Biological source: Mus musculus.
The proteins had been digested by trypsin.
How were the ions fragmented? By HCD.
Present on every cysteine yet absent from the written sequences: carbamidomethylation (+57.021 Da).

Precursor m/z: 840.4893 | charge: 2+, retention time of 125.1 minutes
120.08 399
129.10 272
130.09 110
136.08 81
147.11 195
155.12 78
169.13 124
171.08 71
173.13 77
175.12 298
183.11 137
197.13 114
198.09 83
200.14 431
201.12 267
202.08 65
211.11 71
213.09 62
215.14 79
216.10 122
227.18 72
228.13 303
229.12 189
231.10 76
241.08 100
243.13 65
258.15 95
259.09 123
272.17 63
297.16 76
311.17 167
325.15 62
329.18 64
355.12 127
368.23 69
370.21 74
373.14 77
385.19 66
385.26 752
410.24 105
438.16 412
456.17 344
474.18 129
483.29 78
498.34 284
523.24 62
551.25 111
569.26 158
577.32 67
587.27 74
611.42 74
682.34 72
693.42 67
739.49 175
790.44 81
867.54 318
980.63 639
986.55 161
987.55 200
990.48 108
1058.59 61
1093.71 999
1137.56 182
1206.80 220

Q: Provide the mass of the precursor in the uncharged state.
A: 1678.964 Da [(m/z − 1.00728) × 2].

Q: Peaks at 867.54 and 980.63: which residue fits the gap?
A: The distance between the peaks is 113.09, which fits the residue mass of leucine or isoleucine (L/I), 113.08.

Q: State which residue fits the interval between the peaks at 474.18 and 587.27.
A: A gap of 113.09 fits leucine or isoleucine (L/I), residue mass 113.08.

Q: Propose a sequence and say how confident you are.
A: EENTIILQQLLPLR
Assignment confidence: 0.99

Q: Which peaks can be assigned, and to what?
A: 175.12 -> y1, 385.26 -> y3, 498.34 -> y4, 611.42 -> y5, 739.49 -> y6, 867.54 -> y7, 980.63 -> y8, 1093.71 -> y9, 1206.80 -> y10, 259.09 -> b2, 373.14 -> b3, 474.18 -> b4, 587.27 -> b5, 368.23 -> y3-NH3, 241.08 -> b2-H2O, 355.12 -> b3-H2O, 456.17 -> b4-H2O, 569.26 -> b5-H2O, 682.34 -> b6-H2O, 231.10 -> a2, 197.13 -> internal-TI-H2O, 198.09 -> internal-NT-H2O, 215.14 -> internal-TI, 216.10 -> internal-NT, 227.18 -> internal-II, 311.17 -> internal-NTI-H2O, 329.18 -> internal-NTI, 370.21 -> internal-LQQ, 483.29 -> internal-ILQQ